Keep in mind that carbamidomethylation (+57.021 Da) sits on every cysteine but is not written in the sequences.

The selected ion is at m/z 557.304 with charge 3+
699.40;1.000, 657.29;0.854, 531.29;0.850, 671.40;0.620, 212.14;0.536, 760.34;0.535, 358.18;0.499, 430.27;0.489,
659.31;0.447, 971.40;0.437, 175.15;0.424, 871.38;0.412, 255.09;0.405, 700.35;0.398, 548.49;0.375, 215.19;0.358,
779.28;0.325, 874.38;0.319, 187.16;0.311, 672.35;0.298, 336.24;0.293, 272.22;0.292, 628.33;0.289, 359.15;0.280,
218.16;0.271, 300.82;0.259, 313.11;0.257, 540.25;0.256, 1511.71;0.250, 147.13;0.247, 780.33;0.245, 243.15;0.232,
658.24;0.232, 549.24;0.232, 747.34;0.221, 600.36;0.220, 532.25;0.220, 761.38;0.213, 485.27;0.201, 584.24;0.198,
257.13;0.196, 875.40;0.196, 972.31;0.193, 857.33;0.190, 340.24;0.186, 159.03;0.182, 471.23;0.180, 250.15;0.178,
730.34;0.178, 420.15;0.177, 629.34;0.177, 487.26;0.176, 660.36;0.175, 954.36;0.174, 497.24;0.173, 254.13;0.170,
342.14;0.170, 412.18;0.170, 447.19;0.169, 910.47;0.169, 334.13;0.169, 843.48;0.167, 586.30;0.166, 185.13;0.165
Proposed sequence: no peptide assigned
Neutral mass: 1668.890 Da

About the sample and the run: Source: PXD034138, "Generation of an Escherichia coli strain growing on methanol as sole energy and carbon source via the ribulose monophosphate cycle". Species of origin: Escherichia coli. Sample conditions: material: cells. Enzyme used for proteolysis: trypsin. The mass spectrometer was Orbitrap Fusion Lumos. Fragments were measured at unit resolution, so match them within 0.5 m/z.